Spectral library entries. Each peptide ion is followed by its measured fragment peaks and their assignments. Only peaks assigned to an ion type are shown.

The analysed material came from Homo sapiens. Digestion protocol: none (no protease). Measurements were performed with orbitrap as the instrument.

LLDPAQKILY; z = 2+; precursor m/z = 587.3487
BEGIN PEAKS
84.044: 37 imm Q-NH3
84.081: 39 imm K-NH3
86.097: 1000 imm L/I
101.071: 36 imm Q
136.075: 290 imm Y
182.081: 233 y1
185.092: 49 DP-CO internal
199.180: 495 a2
200.102: 14 AQ internal
213.087: 36 DP internal
227.175: 224 b2
229.119: 17 LD internal
257.160: 14 QK internal
284.126: 35 DPA internal
295.164: 64 y2
297.155: 103 PAQ internal
342.203: 117 b3
412.183: 65 DPAQ internal
425.251: 149 PAQK internal
441.283: 19 AQKI internal
536.344: 53 y4
538.334: 219 PAQKI internal
638.347: 39 b6
651.418: 218 PAQKIL internal
664.393: 52 y5
735.440: 16 y6
766.442: 204 b7
832.487: 372 y7
879.532: 171 b8
947.509: 55 y8
END PEAKS
Certainty: 0.99

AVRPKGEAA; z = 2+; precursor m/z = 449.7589
BEGIN PEAKS
70.065: 57 imm P
72.081: 91 imm V
84.045: 13 imm E-H2O
84.081: 100 imm K-NH3
90.055: 42 y1
102.055: 35 imm E
112.087: 16 imm R-NH3
143.118: 134 a2
161.092: 151 y2
171.112: 63 b2
296.189: 43 b6-H2O(2+)
327.214: 133 b3
414.241: 107 y8(2+)
483.256: 22 PKGEA internal
552.363: 81 b5
572.305: 21 y6
609.382: 20 b6
728.410: 19 y7
738.426: 231 b7
791.446: 32 b8-H2O
809.466: 143 b8
898.506: 1000 prec
END PEAKS
Certainty: 0.99